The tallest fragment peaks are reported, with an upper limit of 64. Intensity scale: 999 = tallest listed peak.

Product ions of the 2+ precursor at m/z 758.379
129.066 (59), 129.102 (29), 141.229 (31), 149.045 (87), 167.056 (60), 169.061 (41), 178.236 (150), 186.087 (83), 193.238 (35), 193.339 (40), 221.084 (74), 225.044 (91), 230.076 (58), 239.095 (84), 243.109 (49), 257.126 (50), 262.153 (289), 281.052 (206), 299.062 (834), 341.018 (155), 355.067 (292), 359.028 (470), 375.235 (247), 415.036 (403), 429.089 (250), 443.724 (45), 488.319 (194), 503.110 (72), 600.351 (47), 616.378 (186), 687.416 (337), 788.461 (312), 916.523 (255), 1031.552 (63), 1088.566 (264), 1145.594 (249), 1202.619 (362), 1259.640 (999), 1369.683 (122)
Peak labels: {"262.153": "y2 +SR", "375.235": "y3 +L", "488.319": "y4 +L", "616.378": "y5 +Q", "687.416": "y6 +A", "788.461": "y7 +T", "916.523": "y8 +Q", "1031.552": "y9 +D", "1088.566": "y10 +G", "1145.594": "y11 +G", "1202.619": "y12 +G", "1259.640": "y13 +G", "129.066": "b2 +AG", "257.126": "b3 +Q", "1369.683": "y14-H2O", "186.087": "int GQ", "230.076": "int GGD", "243.109": "int GQG"}
Top hit: AGQGGGGDQTAQLLSR
Estimated probability: 99%
Elemental formula: C60H102N22O24; Calculated mass: 1514.7437 Da; Bond coverage: 13 of 15; Protein match: Transcription initiation factor TFIID subunit 12 (LOC113499529, A0A7E5W588); Position in protein: 59-74; Protein's organism: Trichoplusia ni; Measured neutral mass: 1514.743 Da; Residues the ladder does not order: A1-G2, S15-R16

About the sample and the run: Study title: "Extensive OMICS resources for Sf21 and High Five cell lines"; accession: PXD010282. Species in the dataset: Spodoptera frugiperda and Trichoplusia ni. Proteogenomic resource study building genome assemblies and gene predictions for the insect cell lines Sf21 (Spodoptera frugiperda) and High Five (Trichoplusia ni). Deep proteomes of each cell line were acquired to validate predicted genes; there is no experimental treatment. Recorded for this sample: strain: High Five; material: cells; extract: tryptic peptides, high pH reversed-phase prefractionated; method: MaxQuant Andromeda peak list, HCD FTMS. Protein cleavage by trypsin. Where isotope peaks gave a fragment's charge, it was converted to its singly charged m/z.